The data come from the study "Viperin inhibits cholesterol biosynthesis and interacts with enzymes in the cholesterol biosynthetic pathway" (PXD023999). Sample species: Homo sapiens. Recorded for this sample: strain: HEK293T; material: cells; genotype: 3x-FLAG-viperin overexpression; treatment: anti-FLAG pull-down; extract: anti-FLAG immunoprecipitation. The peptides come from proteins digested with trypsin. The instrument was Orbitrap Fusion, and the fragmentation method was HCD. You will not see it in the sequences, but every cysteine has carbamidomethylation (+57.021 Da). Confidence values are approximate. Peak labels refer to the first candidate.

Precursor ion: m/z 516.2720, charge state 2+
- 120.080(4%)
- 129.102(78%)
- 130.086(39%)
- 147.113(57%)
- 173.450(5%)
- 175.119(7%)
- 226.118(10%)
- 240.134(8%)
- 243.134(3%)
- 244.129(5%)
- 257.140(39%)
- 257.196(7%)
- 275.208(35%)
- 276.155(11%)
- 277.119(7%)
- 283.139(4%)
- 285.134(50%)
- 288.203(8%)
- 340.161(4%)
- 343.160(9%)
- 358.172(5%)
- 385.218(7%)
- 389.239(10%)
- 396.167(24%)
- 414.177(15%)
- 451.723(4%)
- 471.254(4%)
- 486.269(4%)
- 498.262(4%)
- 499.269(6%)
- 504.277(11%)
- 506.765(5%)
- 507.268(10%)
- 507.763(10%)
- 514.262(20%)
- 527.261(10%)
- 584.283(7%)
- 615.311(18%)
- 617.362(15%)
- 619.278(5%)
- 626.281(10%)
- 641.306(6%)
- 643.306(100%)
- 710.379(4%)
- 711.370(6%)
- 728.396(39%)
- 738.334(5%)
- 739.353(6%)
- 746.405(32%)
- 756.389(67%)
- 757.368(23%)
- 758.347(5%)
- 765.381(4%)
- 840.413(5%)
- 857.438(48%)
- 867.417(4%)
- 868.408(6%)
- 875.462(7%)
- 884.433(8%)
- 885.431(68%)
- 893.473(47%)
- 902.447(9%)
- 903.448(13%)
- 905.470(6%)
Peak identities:
120.080 Imm-F
129.102 y1-18
130.086 y1-17
147.113 y1
243.134 int EL
244.129 y5-17^2
257.140 a2
257.196 y2-18
275.208 y2
277.119 int FE
285.134 b2
343.160 int LGGD
358.172 int GGDK
396.167 b3-18
414.177 b3
486.269 y5-18
499.269 a4
504.277 y5
506.765 precursor-18^2
507.268 precursor-18^2+i
527.261 b4
584.283 b5
617.362 y6
641.306 b6
728.396 y7-18
746.405 y7
875.462 y8-18
884.433 b8
893.473 y8
Sequence: HFELGGDKK with an M+1 precursor
Confidence in the match: 90%
Runners-up: none close
Chemical formula: C46H71N13O14
Calculated monoisotopic mass: 1029.5243 Da
Matched intensity: 52%
Residues whose order the peaks leave open: none
Looks chimeric with: RVEEELEK [z=2] - y2 276.155, b3 385.218, y3 389.239, b4 514.262, b5 643.306, b6 756.389, b7 885.431